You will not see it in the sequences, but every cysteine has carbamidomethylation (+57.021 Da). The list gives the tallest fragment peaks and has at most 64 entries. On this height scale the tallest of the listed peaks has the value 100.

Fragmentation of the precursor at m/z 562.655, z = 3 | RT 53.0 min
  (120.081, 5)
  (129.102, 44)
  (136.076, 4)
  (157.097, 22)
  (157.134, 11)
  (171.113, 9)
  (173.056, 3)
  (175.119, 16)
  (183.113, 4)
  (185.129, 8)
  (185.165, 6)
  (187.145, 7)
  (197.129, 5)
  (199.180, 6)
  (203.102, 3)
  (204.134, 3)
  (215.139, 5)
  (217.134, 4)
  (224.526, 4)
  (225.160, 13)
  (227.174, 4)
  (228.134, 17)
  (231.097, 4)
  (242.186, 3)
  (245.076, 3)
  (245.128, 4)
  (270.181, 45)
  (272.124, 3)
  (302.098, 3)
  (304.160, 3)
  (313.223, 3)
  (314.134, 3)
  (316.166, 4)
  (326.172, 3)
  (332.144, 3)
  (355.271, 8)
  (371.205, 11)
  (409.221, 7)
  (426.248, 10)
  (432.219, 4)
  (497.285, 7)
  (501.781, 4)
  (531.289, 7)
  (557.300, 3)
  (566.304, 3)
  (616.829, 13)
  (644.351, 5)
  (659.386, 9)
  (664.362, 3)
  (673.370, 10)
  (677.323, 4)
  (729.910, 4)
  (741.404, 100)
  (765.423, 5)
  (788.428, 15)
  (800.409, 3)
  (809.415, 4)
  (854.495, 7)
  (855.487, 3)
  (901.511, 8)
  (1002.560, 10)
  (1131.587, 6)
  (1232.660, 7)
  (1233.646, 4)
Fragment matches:
ion	m/z
y1	175.119
y2	304.160
y3	432.219
y4	531.289
y5	659.386
y6	788.428
y7	901.511
y8	1002.560
y8(2+)	501.781
y9(2+)	566.304
y10	1232.660
y10(2+)	616.829
y11(2+)	673.370
y12(2+)	729.910
y13(2+)	765.423
b2	157.097
b3	228.134
y9-H2O(2+)	557.300
y11-H2O(2+)	664.362
a2	129.102
internal-TET-H2O	314.134
internal-TET	332.144
Peptide candidates: {"GVALLTETIEKVQER": "99%"}
Mods: none; Source protein: ParA family protein (OGH68_07655, A0ABY6IHD8); Position in protein: 283-297; Precursor neutral mass: 1684.943 Da; Stretches of unproven order: G1-V2
Probably co-isolated: LGVIPFAPGPR (2+), giving b2 171.113, b3 270.181, y4 426.248, y5 497.285, y6 644.351, y7 741.404

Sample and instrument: The biological source of the sample is Streptomyces peucetius subsp. caesius. Digestion: trypsin. The peptide ions were fragmented by HCD; the mass spectrometer was Q Exactive HF.